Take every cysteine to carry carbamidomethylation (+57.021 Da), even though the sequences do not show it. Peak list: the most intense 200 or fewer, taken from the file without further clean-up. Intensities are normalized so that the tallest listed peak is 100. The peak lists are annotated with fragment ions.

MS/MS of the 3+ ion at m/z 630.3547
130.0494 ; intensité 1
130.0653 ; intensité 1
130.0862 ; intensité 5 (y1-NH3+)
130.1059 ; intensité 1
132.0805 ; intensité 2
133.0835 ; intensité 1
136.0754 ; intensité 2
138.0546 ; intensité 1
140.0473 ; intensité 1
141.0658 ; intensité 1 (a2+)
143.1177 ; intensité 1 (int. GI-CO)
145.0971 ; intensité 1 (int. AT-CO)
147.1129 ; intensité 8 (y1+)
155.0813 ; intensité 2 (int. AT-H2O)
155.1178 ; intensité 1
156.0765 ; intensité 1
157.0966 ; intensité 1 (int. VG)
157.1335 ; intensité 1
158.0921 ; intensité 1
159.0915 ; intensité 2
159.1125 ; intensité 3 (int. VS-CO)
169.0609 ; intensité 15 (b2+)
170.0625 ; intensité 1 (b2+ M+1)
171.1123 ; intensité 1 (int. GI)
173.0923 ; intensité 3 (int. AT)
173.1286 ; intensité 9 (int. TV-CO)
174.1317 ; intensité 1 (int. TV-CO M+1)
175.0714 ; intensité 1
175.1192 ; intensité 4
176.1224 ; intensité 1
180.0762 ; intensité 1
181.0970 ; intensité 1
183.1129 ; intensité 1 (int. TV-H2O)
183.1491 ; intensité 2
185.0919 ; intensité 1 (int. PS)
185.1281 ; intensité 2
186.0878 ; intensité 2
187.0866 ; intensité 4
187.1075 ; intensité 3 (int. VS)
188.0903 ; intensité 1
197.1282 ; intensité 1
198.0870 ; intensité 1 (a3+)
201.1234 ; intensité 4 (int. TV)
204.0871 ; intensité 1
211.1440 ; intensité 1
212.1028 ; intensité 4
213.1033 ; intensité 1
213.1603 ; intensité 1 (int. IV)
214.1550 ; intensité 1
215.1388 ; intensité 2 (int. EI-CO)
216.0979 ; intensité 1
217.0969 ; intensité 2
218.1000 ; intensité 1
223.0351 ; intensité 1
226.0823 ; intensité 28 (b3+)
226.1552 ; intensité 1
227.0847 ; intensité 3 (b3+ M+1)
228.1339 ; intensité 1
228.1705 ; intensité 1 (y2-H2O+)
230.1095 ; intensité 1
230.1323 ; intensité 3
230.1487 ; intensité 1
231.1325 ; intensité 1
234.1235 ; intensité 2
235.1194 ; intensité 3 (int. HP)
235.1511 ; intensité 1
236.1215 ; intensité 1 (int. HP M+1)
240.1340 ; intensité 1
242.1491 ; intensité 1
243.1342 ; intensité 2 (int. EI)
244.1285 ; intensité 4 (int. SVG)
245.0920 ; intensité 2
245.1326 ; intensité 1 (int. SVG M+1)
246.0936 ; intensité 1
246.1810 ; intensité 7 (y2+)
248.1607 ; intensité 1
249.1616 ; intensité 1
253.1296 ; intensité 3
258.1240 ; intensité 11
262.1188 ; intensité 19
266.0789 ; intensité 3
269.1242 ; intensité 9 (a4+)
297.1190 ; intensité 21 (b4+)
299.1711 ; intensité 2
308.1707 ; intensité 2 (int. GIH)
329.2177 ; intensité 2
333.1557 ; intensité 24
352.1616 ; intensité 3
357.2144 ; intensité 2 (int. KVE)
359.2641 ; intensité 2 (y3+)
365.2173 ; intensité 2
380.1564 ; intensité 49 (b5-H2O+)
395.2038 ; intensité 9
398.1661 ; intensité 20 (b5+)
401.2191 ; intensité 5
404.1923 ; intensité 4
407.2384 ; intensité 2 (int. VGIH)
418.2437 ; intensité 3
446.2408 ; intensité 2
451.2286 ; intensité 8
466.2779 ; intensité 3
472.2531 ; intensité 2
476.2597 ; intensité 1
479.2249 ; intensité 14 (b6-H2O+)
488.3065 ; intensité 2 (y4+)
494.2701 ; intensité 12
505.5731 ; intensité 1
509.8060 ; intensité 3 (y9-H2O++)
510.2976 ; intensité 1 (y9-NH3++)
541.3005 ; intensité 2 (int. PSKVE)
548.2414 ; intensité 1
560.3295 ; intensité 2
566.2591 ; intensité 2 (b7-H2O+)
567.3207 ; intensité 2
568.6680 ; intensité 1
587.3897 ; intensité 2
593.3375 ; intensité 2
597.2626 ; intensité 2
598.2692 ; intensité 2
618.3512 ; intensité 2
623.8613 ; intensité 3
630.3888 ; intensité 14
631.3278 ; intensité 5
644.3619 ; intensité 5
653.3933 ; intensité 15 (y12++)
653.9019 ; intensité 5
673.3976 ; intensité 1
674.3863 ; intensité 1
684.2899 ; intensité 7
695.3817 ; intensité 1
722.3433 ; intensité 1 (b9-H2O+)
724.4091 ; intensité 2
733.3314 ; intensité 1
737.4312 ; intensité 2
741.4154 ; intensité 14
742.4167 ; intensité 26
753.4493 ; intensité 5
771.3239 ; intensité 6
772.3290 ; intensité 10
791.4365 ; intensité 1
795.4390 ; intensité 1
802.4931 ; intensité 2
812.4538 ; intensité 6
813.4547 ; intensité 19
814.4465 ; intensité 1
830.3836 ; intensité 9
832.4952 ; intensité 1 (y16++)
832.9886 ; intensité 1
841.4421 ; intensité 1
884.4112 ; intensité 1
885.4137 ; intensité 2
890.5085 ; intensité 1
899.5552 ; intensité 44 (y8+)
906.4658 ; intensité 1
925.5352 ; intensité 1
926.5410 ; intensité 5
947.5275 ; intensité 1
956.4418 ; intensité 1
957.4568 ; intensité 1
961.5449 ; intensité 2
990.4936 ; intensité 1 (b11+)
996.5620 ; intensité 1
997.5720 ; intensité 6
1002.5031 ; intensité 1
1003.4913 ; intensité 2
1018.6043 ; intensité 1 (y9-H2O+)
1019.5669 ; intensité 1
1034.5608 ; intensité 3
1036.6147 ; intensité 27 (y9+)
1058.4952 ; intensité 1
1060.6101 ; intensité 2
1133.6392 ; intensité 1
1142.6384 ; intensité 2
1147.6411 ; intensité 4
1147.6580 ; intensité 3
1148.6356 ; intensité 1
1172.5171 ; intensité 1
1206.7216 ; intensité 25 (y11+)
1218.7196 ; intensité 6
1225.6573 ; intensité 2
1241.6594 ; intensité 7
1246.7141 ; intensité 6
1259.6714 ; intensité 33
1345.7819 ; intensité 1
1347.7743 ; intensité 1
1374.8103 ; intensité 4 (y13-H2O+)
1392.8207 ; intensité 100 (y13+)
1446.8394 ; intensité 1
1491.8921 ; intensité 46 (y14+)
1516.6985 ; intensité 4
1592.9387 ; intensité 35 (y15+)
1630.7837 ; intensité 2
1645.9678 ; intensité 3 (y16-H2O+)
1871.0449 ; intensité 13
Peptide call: AN(-nh3)GATVSVGIHPSKVEIVK
P(correct): 0.75
Other contenders: none close
Precursor neutral mass: 1888.042 Da

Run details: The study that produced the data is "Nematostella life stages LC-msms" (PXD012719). Taxonomy: Nematostella vectensis. The proteins had been digested by trypsin. The instrument was Q Exactive. These are deconvoluted peaks, so an ion of higher charge, the precursor included, can appear at its 1+ m/z.